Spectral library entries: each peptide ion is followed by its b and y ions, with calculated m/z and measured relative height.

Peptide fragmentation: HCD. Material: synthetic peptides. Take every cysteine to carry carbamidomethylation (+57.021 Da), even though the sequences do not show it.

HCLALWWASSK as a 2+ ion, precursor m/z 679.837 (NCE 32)
• 147.113 → 220 [y1+]
• 234.145 → 300 [y2+]
• 298.097 → 999 [b2+]
• 321.177 → 529 [y3+]
• 391.194 → 40 [b6++]
• 392.214 → 450 [y4+]
• 411.181 → 220 [b3+]
• 482.218 → 300 [b4+]
• 484.234 → 60 [b7++]
• 519.753 → 20 [b8++]
• 578.293 → 519 [y5+]
• 595.302 → 390 [b5+]
• 611.308 → 20 [y10++]
• 764.373 → 370 [y6+]
• 781.381 → 509 [b6+]
• 877.457 → 270 [y7+]
• 948.494 → 480 [y8+]
• 967.461 → 170 [b7+]
• 1038.498 → 170 [b8+]
• 1061.578 → 729 [y9+]
• 1125.530 → 50 [b9+]
• 1212.562 → 10 [b10+]
• 1221.609 → 629 [y10+]

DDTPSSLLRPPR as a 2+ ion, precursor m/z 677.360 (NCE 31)
• 175.119 → 40 [y1+]
• 231.061 → 30 [b2+]
• 332.109 → 20 [b3+]
• 369.224 → 110 [y3+]
• 511.809 → 150 [y9++]
• 562.333 → 999 [y10++]
• 619.846 → 380 [y11++]
• 985.495 → 70 [b9+]
• 1022.611 → 30 [y9+]

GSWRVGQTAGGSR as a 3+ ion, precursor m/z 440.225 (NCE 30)
• 145.061 → 110 [b2+]
• 175.119 → 70 [y1+]
• 224.119 → 20 [y5++]
• 262.151 → 20 [y2+]
• 319.172 → 120 [y3+]
• 322.169 → 10 [b6++]
• 376.194 → 999 [y4+]
• 436.722 → 20 [b8++]
• 447.231 → 440 [y5+]
• 487.241 → 110 [b4+]
• 494.768 → 120 [y10++]
• 548.279 → 310 [y6+]
• 586.310 → 70 [b5+]
• 587.807 → 480 [y11++]
• 643.331 → 80 [b6+]
• 733.359 → 20 [y8+]
• 771.390 → 180 [b7+]
• 832.427 → 20 [y9+]
• 872.437 → 40 [b8+]

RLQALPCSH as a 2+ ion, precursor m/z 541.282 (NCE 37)
• 156.077 → 999 [y1+]
• 243.109 → 190 [y2+]
• 291.690 → 10 [b5++]
• 398.251 → 20 [b3+]
• 403.139 → 30 [y3+]
• 469.288 → 110 [b4+]
• 500.192 → 80 [y4+]
• 582.372 → 220 [b5+]
• 839.456 → 60 [b7+]
• 926.488 → 60 [b8+]

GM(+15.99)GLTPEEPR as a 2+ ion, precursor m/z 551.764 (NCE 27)
• 205.064 → 190 [b2+]
• 262.086 → 220 [b3+]
• 272.172 → 160 [y2+]
• 314.158 → 120 [y5++]
• 364.682 → 50 [y6++]
• 375.170 → 100 [b4+]
• 401.214 → 40 [y3+]
• 476.217 → 150 [b5+]
• 523.253 → 20 [y9++]
• 530.257 → 20 [y4+]
• 627.310 → 999 [y5+]
• 728.357 → 609 [y6+]
• 831.355 → 20 [b8+]
• 841.441 → 70 [y7+]
• 898.463 → 519 [y8+]

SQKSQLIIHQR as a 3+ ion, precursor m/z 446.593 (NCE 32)
• 175.119 → 390 [y1+]
• 216.098 → 350 [b2+]
• 220.622 → 160 [y3++]
• 277.164 → 110 [y4++]
• 303.178 → 230 [y2+]
• 333.706 → 60 [y5++]
• 344.193 → 80 [b3+]
• 390.248 → 30 [y6++]
• 431.225 → 30 [b4+]
• 440.236 → 809 [y3+]
• 497.793 → 100 [y8++]
• 553.320 → 999 [y4+]
• 559.283 → 120 [b5+]
• 561.841 → 170 [y9++]
• 666.405 → 410 [y5+]
• 672.367 → 220 [b6+]
• 779.489 → 220 [y6+]
• 785.452 → 50 [b7+]
• 907.547 → 70 [y7+]
• 994.579 → 140 [y8+]

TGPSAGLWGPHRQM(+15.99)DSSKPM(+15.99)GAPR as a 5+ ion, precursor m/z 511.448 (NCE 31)
• 159.076 → 360 [b2+]
• 175.119 → 10 [y1+]
• 256.129 → 50 [b3+]
• 272.172 → 40 [y2+]
• 322.663 → 280 [y6++]
• 343.161 → 10 [b4+]
• 386.710 → 40 [y7++]
• 400.230 → 110 [y4+]
• 430.226 → 30 [y8++]
• 471.220 → 20 [b6+]
• 473.742 → 170 [y9++]
• 498.238 → 120 [y13+++]
• 531.262 → 40 [b11++]
• 543.924 → 90 [y14+++]
• 547.266 → 60 [y5+]
• 565.595 → 10 [b16+++]
• 576.275 → 559 [y15+++]
• 584.304 → 80 [b7+]
• 595.282 → 999 [y16+++]
• 604.774 → 20 [y11++]
• 609.312 → 30 [b12++]
• 637.304 → 50 [b18+++]
• 644.318 → 280 [y6+]
• 657.309 → 609 [y17+++]
• 668.803 → 10 [y12++]
• 695.004 → 70 [y18+++]
• 714.011 → 290 [y19+++]
• 737.690 → 140 [y20+++]
• 746.859 → 10 [b14++]
• 761.353 → 30 [b22+++]
• 766.700 → 150 [y21+++]
• 815.383 → 10 [y14++]
• 863.909 → 20 [y15++]
• 892.420 → 50 [y16++]
• 924.457 → 10 [b10+]
• 946.477 → 20 [y9+]
• 985.460 → 20 [y17++]
• 1141.526 → 20 [b22++]

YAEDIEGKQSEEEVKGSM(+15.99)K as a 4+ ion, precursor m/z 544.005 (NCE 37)
• 147.113 → 416 [y1+]
• 235.108 → 999 [b2+]
• 283.652 → 250 [y5++]
• 294.148 → 250 [y2+]
• 333.186 → 333 [y6++]
• 364.150 → 83 [b3+]
• 381.180 → 166 [y3+]
• 438.202 → 916 [y4+]
• 462.229 → 166 [y8++]
• 479.177 → 166 [b4+]
• 484.905 → 83 [y13+++]
• 527.919 → 166 [y14+++]
• 565.614 → 166 [y15+++]
• 566.297 → 916 [y5+]
• 570.266 → 166 [y10++]
• 603.956 → 166 [y16+++]
• 625.780 → 416 [b11++]
• 634.295 → 166 [y11++]
• 646.970 → 83 [y17+++]
• 665.365 → 416 [y6+]
• 670.649 → 166 [y18+++]
• 698.343 → 250 [y12++]
• 726.854 → 666 [y13++]
• 791.375 → 583 [y14++]
• 794.408 → 333 [y7+]
• 847.917 → 166 [y15++]
• 905.430 → 333 [y16++]
• 906.420 → 166 [b8+]
• 923.450 → 250 [y8+]
• 1052.493 → 83 [y9+]
• 1121.511 → 83 [b10+]
• 1139.525 → 333 [y10+]
• 1250.554 → 83 [b11+]
• 1267.583 → 166 [y11+]

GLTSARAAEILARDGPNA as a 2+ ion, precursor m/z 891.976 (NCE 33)
• 171.113 → 60 [b2+]
• 272.160 → 60 [b3+]
• 301.151 → 120 [y3+]
• 358.172 → 50 [y4+]
• 430.230 → 20 [b5+]
• 473.199 → 30 [y5+]
• 485.769 → 20 [b10++]
• 542.311 → 20 [b11++]
• 586.331 → 110 [b6+]
• 629.300 → 50 [y6+]
• 655.881 → 120 [b13++]
• 657.368 → 30 [b7+]
• 700.337 → 90 [y7+]
• 712.884 → 50 [y14++]
• 713.394 → 999 [b14++]
• 728.405 → 30 [b8+]
• 741.905 → 50 [b15++]
• 756.400 → 40 [y15++]
• 806.924 → 30 [y16++]
• 813.421 → 110 [y8+]
• 847.453 → 160 [b17++]
• 857.448 → 200 [b9+]
• 863.466 → 20 [y17++]
• 926.505 → 180 [y9+]
• 970.532 → 120 [b10+]
• 1055.548 → 110 [y10+]
• 1083.616 → 100 [b11+]
• 1126.585 → 160 [y11+]
• 1154.653 → 90 [b12+]
• 1197.622 → 210 [y12+]

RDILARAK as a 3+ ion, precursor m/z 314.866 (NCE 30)
• 147.113 → 60 [y1+]
• 218.150 → 40 [y2+]
• 272.135 → 999 [b2+]
• 279.690 → 20 [y5++]
• 363.224 → 100 [b6++]
• 374.251 → 80 [y3+]
• 385.219 → 519 [b3+]
• 445.288 → 669 [y4+]
• 498.303 → 50 [b4+]
• 558.372 → 210 [y5+]
• 569.341 → 30 [b5+]

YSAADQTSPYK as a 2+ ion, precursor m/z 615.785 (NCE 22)
• 147.113 → 150 [y1+]
• 251.103 → 679 [b2+]
• 310.176 → 50 [y2+]
• 322.140 → 180 [b3+]
• 393.177 → 270 [b4+]
• 407.229 → 420 [y3+]
• 455.219 → 30 [y8++]
• 490.738 → 220 [y9++]
• 494.261 → 320 [y4+]
• 508.204 → 210 [b5+]
• 534.254 → 190 [y10++]
• 595.309 → 250 [y5+]
• 636.262 → 60 [b6+]
• 723.367 → 300 [y6+]
• 737.310 → 70 [b7+]
• 824.342 → 100 [b8+]
• 838.394 → 789 [y7+]
• 909.431 → 999 [y8+]
• 921.395 → 10 [b9+]
• 980.468 → 999 [y9+]
• 1067.500 → 539 [y10+]
• 1084.458 → 70 [b10+]

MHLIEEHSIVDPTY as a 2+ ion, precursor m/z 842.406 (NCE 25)
• 182.081 → 20 [y1+]
• 269.107 → 420 [b2+]
• 283.129 → 150 [y2+]
• 380.182 → 999 [y3+]
• 382.191 → 270 [b3+]
• 489.229 → 80 [b8++]
• 495.209 → 380 [y4+]
• 495.275 → 50 [b4+]
• 545.771 → 70 [b9++]
• 594.277 → 40 [y5+]
• 595.305 → 80 [b10++]
• 624.317 → 60 [b5+]
• 652.819 → 390 [b11++]
• 701.345 → 150 [b12++]
• 751.869 → 270 [b13++]
• 753.360 → 80 [b6+]
• 776.886 → 60 [y13++]
• 794.393 → 30 [y7+]
• 890.419 → 80 [b7+]
• 931.452 → 30 [y8+]
• 977.451 → 90 [b8+]
• 1060.495 → 30 [y9+]
• 1090.535 → 140 [b9+]
• 1189.603 → 490 [b10+]
• 1302.621 → 80 [y11+]
• 1304.630 → 739 [b11+]
• 1415.705 → 130 [y12+]

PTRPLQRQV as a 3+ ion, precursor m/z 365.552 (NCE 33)
• 118.086 → 10 [y1+]
• 178.108 → 10 [b3++]
• 199.108 → 30 [b2+]
• 226.634 → 10 [b4++]
• 246.145 → 10 [y2+]
• 355.209 → 30 [b3+]
• 370.724 → 60 [y6++]
• 402.246 → 40 [y3+]
• 425.256 → 30 [b7++]
• 448.775 → 100 [y7++]
• 489.286 → 10 [b8++]
• 499.299 → 999 [y8++]
• 530.305 → 90 [y4+]
• 565.346 → 20 [b5+]
• 643.389 → 50 [y5+]
• 693.404 → 10 [b6+]
• 740.441 → 370 [y6+]

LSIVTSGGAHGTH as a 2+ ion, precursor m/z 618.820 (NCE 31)
• 156.077 → 659 [y1+]
• 201.123 → 330 [b2+]
• 314.207 → 160 [b3+]
• 451.205 → 80 [y4+]
• 462.220 → 200 [y10++]
• 562.278 → 150 [y12++]
• 579.263 → 100 [y6+]
• 636.285 → 240 [y7+]
• 723.317 → 340 [y8+]
• 824.365 → 999 [y9+]
• 923.433 → 689 [y10+]
• 1036.517 → 120 [y11+]
• 1081.564 → 110 [b12+]